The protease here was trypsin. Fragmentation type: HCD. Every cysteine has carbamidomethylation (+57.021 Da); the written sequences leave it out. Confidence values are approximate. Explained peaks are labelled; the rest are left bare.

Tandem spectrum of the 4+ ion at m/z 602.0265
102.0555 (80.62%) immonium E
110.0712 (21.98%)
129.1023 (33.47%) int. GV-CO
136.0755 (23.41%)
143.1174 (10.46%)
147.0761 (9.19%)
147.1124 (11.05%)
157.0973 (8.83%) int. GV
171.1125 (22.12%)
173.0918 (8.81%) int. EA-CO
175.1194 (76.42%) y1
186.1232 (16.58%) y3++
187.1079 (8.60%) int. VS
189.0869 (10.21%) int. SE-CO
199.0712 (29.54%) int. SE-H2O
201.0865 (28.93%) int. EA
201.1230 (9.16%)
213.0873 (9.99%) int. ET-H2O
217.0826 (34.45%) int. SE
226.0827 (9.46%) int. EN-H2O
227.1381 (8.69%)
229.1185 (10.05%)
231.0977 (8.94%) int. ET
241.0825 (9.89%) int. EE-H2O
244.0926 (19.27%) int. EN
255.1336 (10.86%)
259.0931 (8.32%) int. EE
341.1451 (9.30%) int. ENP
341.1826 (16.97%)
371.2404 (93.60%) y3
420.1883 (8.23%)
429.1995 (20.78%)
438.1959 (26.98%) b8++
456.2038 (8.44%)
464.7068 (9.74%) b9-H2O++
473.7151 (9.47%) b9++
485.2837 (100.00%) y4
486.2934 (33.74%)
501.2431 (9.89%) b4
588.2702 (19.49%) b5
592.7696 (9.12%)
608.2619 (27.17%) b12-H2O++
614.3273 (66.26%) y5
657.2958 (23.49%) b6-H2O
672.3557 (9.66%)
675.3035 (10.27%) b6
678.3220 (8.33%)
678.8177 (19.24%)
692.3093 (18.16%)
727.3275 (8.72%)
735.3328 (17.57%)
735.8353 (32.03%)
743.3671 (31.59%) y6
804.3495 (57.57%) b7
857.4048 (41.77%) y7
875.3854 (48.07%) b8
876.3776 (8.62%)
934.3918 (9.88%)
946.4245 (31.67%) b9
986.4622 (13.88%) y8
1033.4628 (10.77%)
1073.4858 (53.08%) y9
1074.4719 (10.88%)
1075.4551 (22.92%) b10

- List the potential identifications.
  {"SREQSSEAAETGVSENEENPVR": 0.99}

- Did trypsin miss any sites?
  Missed sites: 1, after R2.

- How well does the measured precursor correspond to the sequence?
  Against the calculated m/z of 602.0257, the error is +1.3 ppm.

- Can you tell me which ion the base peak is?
  The signal at m/z 485.2837 is annotated y4: the last 4 residues (NPVR), charge 1+.

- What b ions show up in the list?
  b4, b5, b6, b7, b8, b9 and b10.